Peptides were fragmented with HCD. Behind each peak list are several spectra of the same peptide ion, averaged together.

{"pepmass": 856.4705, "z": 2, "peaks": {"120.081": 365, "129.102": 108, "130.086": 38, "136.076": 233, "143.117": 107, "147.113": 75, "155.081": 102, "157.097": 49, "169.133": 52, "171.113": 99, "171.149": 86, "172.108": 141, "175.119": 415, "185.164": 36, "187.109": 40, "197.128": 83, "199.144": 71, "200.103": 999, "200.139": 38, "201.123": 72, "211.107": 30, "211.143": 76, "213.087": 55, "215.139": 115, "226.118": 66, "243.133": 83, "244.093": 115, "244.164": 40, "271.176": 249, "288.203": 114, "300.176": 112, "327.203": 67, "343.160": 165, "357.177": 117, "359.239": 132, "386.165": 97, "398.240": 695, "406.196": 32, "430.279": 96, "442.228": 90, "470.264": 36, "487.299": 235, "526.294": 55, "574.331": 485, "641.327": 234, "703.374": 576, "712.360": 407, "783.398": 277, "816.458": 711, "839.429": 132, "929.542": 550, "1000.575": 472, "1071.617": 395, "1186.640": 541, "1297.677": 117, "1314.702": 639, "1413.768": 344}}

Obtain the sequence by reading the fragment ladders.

At charge 2+, a precursor m/z of 856.4705 gives a neutral mass of 1710.926 Da.

y series read C-terminus first; origin at water plus a proton (19.018):
y1 175.119: +156.101 = R
y2 288.203: +113.084 = L/I
y3 359.239: +71.036 = A
y4 430.279: +71.040 = A
y5 487.299: +57.020 = G
y6 574.331: +87.032 = S
y7 703.374: +129.043 = E
y8 816.458: +113.084 = L/I
y9 929.542: +113.084 = L/I
y10 1000.575: +71.033 = A
y11 1071.617: +71.042 = A
y12 1186.640: +115.023 = D
y13 1314.702: +128.062 = Q
y14 1413.768: +99.066 = V
The last y ion falls 298.17 short of MH+, which corresponds to a gap, left open

Series: b; read from: N-terminus; start: a proton (1.007):
b2 200.103: +199.096 = possibly A + Q (order not shown)
b4 398.240: +198.137 = perhaps V + V
b5 526.294: +128.054 = Q
b6 641.327: +115.033 = D
b7 712.360: +71.033 = A
b8 783.398: +71.038 = A

Across the two ladders, b 200.103 to the complement of y 1413.768: 99.07 = V

Sequence with mass gaps: <199.096>VVQDAALLESGAALR. Read L as L or I.

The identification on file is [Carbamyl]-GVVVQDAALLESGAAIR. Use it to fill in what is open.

- [Carbamyl]-GV: calculated 199.096, observed 199.096
The whole peptide comes to 1710.926 Da, against 1710.926 measured.

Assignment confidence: 0.99
Fragment annotation: 175.12 y1+, 288.20 y2+, 359.24 y3+, 430.28 y4+, 487.30 y5+, 574.33 y6+, 703.37 y7+, 816.46 y8+, 929.54 y9+, 1000.58 y10+, 1071.62 y11+, 1186.64 y12+, 1314.70 y13+, 1413.77 y14+, 200.10 b2+, 398.24 b4+, 526.29 b5+, 641.33 b6+, 712.36 b7+, 783.40 b8+, 1297.68 y13-NH3+, 172.11 a2+, 271.18 a3+, 171.15 internal-VV-CO, 199.14 internal-VV, 215.14 internal-LE-CO, 243.13 internal-LE, 244.09 internal-QD, 327.20 internal-VVQ, 343.16 internal-VQD, 386.17 internal-QDAA, 442.23 internal-VVQD